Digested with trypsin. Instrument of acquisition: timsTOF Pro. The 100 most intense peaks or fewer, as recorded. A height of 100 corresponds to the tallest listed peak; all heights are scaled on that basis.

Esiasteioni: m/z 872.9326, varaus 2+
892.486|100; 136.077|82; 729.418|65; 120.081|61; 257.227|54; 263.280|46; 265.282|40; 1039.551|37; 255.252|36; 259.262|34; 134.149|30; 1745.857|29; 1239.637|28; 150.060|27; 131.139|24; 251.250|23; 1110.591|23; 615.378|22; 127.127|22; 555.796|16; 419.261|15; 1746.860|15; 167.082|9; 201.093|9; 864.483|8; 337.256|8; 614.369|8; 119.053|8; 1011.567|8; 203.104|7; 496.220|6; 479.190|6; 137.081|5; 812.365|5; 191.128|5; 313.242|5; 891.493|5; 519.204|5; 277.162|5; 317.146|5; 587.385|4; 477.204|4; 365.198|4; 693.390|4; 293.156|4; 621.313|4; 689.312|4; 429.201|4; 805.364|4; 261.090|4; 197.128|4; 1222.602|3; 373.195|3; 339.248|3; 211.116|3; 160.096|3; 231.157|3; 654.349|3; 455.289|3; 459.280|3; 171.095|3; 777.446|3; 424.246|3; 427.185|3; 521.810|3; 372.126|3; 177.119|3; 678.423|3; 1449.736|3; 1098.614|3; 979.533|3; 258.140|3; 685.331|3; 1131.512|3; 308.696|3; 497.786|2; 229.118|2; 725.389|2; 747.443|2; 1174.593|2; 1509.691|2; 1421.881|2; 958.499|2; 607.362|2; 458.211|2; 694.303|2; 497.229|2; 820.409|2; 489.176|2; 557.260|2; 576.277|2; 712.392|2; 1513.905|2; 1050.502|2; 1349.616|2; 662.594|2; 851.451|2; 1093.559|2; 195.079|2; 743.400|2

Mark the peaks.
| m/z | ion |
|---|---|
| 150.06 | y_1 +M |
| 419.26 | b_1 +[+304.2071]-N |
| 615.38 | b_3 +PV |
| 729.42 | b_4 +N |
| 892.49 | b_5 +Y |
| 1039.55 | b_6 +F |
| 1110.59 | b_7 +A |
| 1239.64 | b_8 +E |
| 261.09 | y_2-NH3 |
| 712.39 | b_4-NH3 |
| 1093.56 | b_7-NH3 |
| 1222.60 | b_8-NH3 |
| 1449.74 | b_10-H2O |
| 587.39 | a_3 |
| 197.13 | internal PV |
| 229.12 | internal EV |
| 429.20 | internal AEVE |
| 496.22 | internal NYFA |
| 120.08 | F immonium |
| 136.08 | Y immonium |
| 127.13 | tag reporter |
| 131.14 | tag reporter |
| 134.15 | tag reporter |
| 137.08 | Y immonium iso1 |

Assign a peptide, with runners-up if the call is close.
[+304.2071]-NPVNYFAEVEQM
Match confidence: secure, 99%

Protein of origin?
Catalase (Cat, G3GYY6), residues 349 to 360.

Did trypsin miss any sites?
Zero missed sites.

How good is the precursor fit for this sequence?
The mass error is +2.5 ppm, as the calculated m/z is 872.9304.

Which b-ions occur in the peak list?
b1, b3, b4, b5, b6, b7 and b8.